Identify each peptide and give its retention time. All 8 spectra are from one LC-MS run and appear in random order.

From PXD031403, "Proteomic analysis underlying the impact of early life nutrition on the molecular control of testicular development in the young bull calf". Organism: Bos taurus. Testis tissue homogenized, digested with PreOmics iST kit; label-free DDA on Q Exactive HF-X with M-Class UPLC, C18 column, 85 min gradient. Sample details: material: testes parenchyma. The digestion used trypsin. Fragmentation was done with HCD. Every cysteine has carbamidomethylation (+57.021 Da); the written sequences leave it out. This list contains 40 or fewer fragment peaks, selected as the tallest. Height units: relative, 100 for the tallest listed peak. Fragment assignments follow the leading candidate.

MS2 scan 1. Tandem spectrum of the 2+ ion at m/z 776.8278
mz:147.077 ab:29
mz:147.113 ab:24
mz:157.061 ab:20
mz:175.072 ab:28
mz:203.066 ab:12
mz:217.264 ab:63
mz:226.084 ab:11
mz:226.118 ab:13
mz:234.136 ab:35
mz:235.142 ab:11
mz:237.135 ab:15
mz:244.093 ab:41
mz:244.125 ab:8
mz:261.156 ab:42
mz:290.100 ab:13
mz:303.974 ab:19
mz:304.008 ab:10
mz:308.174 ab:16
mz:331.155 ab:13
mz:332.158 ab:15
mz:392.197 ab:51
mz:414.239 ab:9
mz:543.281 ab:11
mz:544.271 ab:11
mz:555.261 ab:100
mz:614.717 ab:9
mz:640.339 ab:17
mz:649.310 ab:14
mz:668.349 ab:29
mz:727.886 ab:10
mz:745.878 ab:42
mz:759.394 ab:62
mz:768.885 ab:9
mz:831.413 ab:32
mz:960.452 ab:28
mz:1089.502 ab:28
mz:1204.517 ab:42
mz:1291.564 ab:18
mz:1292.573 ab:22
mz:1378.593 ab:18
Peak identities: y1 = 147.113; y2 = 261.156; y3 = 392.197; y4 = 555.261; y5 = 668.349; y6 = 831.413; y7 = 960.452; y8 = 1089.502; y9 = 1204.517; y10 = 1291.564; y11 = 1378.593; b2 = 175.072; y2-NH3 = 244.125; b2-H2O = 157.061; b3-H2O = 244.093; a2 = 147.077; internal SD = 203.066; internal SSD = 290.100; y10 isotope = 1292.573
Best candidate: SSSSDEEYIYMNK
Est. probability: 99%
Eluted at 44.4 min

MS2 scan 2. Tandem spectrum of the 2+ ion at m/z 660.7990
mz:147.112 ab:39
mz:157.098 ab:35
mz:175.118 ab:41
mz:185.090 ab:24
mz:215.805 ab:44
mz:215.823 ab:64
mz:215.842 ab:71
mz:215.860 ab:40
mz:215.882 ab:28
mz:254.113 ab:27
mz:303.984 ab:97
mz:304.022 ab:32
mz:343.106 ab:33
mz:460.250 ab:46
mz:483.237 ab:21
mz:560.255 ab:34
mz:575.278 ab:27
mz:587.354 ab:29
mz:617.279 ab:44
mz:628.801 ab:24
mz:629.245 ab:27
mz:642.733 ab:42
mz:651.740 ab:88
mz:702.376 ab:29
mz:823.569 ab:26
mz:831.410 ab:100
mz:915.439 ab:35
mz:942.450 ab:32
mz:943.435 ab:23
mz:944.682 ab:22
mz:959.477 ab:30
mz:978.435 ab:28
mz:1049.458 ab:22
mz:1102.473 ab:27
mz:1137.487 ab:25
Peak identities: y1 = 175.118; y4 = 460.250; y5 = 575.278; y7 = 831.410; y8 = 978.435; y9 = 1049.458; y11²⁺ = 617.279; b2 = 185.090; b3-H2O = 254.113; a2 = 157.098
Best candidate: SPSAM[+15.9949]QQDGLDR
Est. probability: 99%
Eluted at 20.3 min

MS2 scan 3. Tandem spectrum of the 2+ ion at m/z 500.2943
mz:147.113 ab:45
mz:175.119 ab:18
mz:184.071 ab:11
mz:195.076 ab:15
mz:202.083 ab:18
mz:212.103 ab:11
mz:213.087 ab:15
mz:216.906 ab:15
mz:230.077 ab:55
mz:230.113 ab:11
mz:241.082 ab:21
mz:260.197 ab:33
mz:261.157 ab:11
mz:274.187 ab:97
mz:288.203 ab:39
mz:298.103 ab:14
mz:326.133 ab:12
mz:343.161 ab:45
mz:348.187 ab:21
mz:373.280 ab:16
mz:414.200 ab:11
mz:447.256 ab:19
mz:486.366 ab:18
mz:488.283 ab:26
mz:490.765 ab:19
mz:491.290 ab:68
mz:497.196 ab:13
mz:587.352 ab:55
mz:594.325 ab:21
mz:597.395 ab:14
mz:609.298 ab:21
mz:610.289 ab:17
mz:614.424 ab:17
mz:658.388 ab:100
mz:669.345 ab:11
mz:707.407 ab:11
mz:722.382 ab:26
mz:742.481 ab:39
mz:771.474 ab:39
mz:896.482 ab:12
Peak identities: y1 = 147.113; y2 = 260.197; y3 = 373.280; y4 = 486.366; y5 = 614.424; y7 = 742.481; y5-NH3 = 597.395; b2-NH3 = 241.082; b3-NH3 = 298.103; b5-NH3 = 497.196; b6-H2O = 609.298; b6-NH3 = 610.289; b7-H2O = 722.382; a2 = 230.113; prec-H2O²⁺ = 491.290
Best candidate: QEGAQLLLK
Est. probability: 99%
Probably co-isolated: NDLAVVDVR (2+, m/z 500.77): y1 = 175.119; b2 = 230.077; y2 = 274.187; b3 = 343.161; b4 = 414.200; y4 = 488.283; y5 = 587.352; y6 = 658.388; y7 = 771.474
Eluted at 50.0 min

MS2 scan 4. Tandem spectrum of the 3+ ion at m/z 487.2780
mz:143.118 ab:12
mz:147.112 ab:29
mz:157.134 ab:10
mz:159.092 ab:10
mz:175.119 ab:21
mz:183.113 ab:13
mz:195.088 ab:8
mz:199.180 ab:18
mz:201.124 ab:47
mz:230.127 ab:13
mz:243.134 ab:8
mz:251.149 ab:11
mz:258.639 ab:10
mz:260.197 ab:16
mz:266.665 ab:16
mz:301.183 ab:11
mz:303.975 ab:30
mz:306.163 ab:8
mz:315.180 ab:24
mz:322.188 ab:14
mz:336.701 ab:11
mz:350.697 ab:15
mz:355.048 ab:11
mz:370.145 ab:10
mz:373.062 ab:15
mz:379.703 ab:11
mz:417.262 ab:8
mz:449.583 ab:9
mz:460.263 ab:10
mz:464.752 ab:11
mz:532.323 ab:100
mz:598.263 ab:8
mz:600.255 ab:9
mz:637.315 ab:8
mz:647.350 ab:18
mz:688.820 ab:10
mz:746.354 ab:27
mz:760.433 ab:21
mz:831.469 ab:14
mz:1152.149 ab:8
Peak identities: y1 = 175.119; y2 = 322.188; y4 = 532.323; y4²⁺ = 266.665; y5 = 647.350; y6 = 760.433; y7 = 831.469; y12³⁺ = 449.583; b6²⁺ = 315.180; b7²⁺ = 350.697; b9²⁺ = 464.752; y3-H2O = 417.262; a2 = 143.118; internal GH = 195.088; internal LH = 251.149
Best candidate: IGHALHALDPIFR
Est. probability: 99%
Eluted at 68.4 min

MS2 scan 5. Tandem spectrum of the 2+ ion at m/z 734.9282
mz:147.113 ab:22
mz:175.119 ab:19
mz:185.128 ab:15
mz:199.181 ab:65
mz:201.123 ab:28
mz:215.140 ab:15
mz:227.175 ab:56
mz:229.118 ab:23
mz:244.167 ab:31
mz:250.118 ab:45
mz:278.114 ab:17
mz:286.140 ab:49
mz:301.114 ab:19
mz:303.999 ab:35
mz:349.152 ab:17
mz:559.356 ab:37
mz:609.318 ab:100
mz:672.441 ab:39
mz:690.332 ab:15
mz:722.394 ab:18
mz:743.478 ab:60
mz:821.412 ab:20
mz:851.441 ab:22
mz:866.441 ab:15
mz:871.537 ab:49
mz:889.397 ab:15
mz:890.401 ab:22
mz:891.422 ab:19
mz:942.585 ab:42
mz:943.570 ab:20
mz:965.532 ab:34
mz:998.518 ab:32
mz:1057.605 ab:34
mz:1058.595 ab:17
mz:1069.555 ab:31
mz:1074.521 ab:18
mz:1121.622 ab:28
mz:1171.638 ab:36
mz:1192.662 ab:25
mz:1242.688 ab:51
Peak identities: y1 = 175.119; y5 = 559.356; y6 = 672.441; y7 = 743.478; y8 = 871.537; y9 = 942.585; y10 = 1057.605; y11 = 1171.638; y12 = 1242.688; b2 = 227.175; a2 = 199.181; internal AND = 301.114
Best candidate: LLANDAQALSLLAR
Est. probability: 99%
Probably co-isolated: NYAGVFTDAGLTLK (2+, m/z 735.39): y1 = 147.113; b2 = 278.114; b3 = 349.152; y9 = 965.532; y11 = 1121.622; y12 = 1192.662
Eluted at 89.2 min

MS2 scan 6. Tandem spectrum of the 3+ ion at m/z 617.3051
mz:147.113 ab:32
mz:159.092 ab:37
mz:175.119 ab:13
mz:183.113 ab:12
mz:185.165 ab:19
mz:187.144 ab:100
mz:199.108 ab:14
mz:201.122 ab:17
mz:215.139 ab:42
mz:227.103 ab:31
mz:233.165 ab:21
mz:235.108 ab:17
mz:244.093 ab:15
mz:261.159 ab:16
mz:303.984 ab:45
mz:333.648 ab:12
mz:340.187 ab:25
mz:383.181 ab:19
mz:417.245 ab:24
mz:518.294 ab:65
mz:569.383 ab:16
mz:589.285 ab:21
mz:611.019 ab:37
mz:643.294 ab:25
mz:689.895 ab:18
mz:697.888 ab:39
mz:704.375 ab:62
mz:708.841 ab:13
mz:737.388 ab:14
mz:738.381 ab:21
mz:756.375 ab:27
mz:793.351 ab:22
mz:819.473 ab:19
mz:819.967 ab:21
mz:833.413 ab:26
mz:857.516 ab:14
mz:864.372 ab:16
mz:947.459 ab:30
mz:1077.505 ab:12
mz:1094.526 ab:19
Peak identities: y1 = 147.113; y4 = 417.245; y5 = 518.294; y6 = 704.375; y7 = 833.413; y8 = 947.459; y9 = 1094.526; b2 = 215.139; b6 = 643.294; b7 = 756.375; y9-NH3 = 1077.505; y12-NH3²⁺ = 708.841; a2 = 187.144; internal LS-H2O = 183.113; internal PE-CO = 199.108; internal LS = 201.122; internal PE = 227.103; internal LF-CO = 233.165; internal NE = 244.093; internal LF = 261.159; internal PEL = 340.187; imm. W = 159.092
Best candidate: TLSDPELFNEWTGNVK
Est. probability: 99%
Eluted at 88.4 min

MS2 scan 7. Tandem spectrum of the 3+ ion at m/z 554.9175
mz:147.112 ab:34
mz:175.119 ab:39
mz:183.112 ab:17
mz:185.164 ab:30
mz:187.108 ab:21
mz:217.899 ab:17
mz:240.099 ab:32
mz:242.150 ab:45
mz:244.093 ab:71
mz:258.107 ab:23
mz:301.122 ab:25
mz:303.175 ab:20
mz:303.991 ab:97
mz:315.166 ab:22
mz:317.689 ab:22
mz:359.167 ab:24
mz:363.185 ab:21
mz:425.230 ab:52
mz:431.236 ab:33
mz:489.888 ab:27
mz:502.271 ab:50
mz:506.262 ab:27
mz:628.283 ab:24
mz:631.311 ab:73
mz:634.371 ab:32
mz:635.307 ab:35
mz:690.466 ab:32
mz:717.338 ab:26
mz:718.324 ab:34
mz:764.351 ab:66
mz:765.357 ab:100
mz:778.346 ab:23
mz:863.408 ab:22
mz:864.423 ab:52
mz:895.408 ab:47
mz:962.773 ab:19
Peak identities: y1 = 175.119; y2 = 303.175; y3 = 431.236; y4 = 502.271; y5 = 631.311; y6 = 778.346; b2 = 242.150; b5 = 628.283
Best candidate: LQEQEQEM[+15.9949]EAQQR
Est. probability: 99%
Eluted at 18.1 min

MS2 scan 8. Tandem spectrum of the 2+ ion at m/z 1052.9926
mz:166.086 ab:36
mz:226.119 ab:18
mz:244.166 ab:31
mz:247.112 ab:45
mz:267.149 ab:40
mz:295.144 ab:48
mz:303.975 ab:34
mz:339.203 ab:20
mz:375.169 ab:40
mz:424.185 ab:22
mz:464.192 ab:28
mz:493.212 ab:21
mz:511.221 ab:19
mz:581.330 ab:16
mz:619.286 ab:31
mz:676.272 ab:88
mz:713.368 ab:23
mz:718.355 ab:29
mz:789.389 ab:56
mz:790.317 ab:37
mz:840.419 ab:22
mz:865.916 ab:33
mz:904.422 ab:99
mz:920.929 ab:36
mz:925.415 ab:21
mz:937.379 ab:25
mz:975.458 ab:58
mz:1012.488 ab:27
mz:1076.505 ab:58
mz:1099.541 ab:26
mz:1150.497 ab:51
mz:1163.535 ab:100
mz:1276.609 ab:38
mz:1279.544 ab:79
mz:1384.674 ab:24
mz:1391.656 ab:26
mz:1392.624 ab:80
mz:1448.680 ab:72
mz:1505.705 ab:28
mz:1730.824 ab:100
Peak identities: y3 = 464.192; y5 = 676.272; y6 = 790.317; y7 = 937.379; y9 = 1150.497; y10 = 1279.544; y11 = 1392.624; y12 = 1505.705; y14 = 1730.824; y14²⁺ = 865.916; b2 = 247.112; b3 = 375.169; b6 = 713.368; y15-H2O²⁺ = 920.929; internal QP = 226.119; internal PQI = 339.203; internal PQILE = 581.330
Best candidate: VM[+15.9949]QPQILEVNFNPDCER
Est. probability: 99%
Eluted at 78.4 min